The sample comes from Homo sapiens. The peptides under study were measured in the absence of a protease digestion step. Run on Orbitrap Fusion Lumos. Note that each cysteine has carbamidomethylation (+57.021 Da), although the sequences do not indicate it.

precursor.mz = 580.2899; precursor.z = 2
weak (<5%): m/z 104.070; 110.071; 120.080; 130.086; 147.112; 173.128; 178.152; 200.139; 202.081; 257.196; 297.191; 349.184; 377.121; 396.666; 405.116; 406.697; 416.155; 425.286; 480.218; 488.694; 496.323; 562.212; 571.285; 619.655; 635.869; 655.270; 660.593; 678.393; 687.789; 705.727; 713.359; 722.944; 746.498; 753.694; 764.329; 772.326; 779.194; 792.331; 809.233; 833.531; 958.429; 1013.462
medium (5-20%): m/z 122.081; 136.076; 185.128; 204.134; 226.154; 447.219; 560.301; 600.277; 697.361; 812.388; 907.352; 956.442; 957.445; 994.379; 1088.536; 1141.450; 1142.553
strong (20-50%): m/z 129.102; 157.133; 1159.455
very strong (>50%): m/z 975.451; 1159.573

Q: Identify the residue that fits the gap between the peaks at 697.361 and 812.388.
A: Gap: 115.027 | Match: aspartate (D) | Residue mass: 115.027

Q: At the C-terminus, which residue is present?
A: Lysine [K].

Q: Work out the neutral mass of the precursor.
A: M = (m/z − 1.00728) × 2 = 1158.565 Da.

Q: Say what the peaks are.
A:
147.112 y1
204.134 y2
447.219 y4
560.301 y5
697.361 y6
349.184 y6^2+
812.388 y7
406.697 y7^2+
975.451 y8
1088.536 y9
185.128 b2
600.277 b5
713.359 b6
956.442 b8
1013.462 b9
129.102 y1-H2O
130.086 y1-NH3
957.445 y8-H2O
958.429 y8-NH3
157.133 a2
571.285 precursor-H2O^2+
1159.573 precursor
416.155 int(YDH)
480.218 int(DHIN)
110.071 H immonium
136.076 Y immonium

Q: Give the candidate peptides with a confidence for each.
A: AIYDHINEGK (near certain, 99%)

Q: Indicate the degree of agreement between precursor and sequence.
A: m/z calculated: 580.2907. Resulting error: -1.5 ppm.